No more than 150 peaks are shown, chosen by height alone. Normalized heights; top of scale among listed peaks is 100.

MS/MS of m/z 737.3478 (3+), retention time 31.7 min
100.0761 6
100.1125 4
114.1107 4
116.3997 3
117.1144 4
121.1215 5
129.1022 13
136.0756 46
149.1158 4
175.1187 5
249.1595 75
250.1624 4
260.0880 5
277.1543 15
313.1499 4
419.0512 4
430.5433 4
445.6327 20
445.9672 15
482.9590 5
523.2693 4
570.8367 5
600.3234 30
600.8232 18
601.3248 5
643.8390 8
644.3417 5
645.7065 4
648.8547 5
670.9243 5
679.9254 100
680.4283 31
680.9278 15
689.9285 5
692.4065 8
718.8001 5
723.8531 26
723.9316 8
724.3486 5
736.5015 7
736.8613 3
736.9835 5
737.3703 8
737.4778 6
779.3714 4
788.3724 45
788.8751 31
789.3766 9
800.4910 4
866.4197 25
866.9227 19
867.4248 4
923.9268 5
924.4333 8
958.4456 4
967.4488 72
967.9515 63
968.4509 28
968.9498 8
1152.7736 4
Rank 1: YISDGVEC[+57.0215]SPPASPARPNHR
Chance of being right: 90%
Also possible: nothing close
Modifications: carbamidomethylation on C8
Calculated monoisotopic mass: 2209.0334 Da
Precursor error: -5.4 ppm
Matched intensity: 64%
Protein: MARVEL domain-containing protein 2 (MARVELD2, Q8N4S9)
Species: Homo sapiens
Assignments: [(175.12, "y(1)"), (523.27, "y(4)"), (600.32, "y(11)^2"), (643.84, "y(12)^2"), (723.85, "y(13)^2"), (788.37, "y(14)^2"), (866.42, "y(16)^2"), (923.93, "y(17)^2"), (967.45, "y(18)^2"), (277.15, "b(2)"), (779.37, "y(14)-H2O^2"), (958.45, "y(18)-H2O^2"), (249.16, "a(2)"), (260.09, "int. SDG"), (136.08, "Imm-Y"), (250.16, "a(2)+i"), (600.82, "y(11)^2+i"), (601.32, "y(11)^2+2i"), (644.34, "y(12)^2+i"), (724.35, "y(13)^2+i"), (788.88, "y(14)^2+i"), (789.38, "y(14)^2+2i"), (866.92, "y(16)^2+i"), (867.42, "y(16)^2+2i"), (924.43, "y(17)^2+i"), (967.95, "y(18)^2+i"), (968.45, "y(18)^2+2i"), (968.95, "y(18)^2+3i")]

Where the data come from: Source organism: Homo sapiens. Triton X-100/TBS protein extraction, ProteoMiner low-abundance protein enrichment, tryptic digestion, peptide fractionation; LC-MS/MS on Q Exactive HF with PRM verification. Recorded for this sample: material: kidney tissue; method: LC-MS/MS, Q Exactive HF. Proteins were digested with trypsin. Note that fragmentation was by HCD.